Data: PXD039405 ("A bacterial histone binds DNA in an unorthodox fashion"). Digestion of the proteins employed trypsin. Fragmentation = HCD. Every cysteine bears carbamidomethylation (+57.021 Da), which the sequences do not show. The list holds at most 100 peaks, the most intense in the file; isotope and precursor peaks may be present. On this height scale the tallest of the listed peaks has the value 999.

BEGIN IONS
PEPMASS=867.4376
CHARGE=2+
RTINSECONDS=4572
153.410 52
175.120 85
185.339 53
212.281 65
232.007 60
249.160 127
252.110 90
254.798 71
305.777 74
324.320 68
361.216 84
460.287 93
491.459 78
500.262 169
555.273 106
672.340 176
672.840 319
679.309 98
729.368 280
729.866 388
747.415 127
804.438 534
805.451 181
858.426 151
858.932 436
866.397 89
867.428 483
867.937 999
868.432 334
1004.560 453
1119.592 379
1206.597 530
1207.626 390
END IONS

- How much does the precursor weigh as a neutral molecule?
  It comes to 1732.861 Da, via (m/z − 1.00728) × 2.

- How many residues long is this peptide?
  17 residues.

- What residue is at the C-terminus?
  That is arginine (R).

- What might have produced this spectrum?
  YIGGHSDTVGGMVVVSR
Confidence: very high, 99%

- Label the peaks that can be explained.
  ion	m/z
y_1+	175.120
a_2+	249.160
internal-GGH	252.110
y_3+	361.216
y_4+	460.287
y_13++	672.340
y_15++	729.368
y_15++ isotope	729.866
y_7+	747.415
y_8+	804.438
precursor-H2O++	858.426
precursor-NH3++	858.932
y_10+	1004.560
y_11+	1119.592
y_12+	1206.597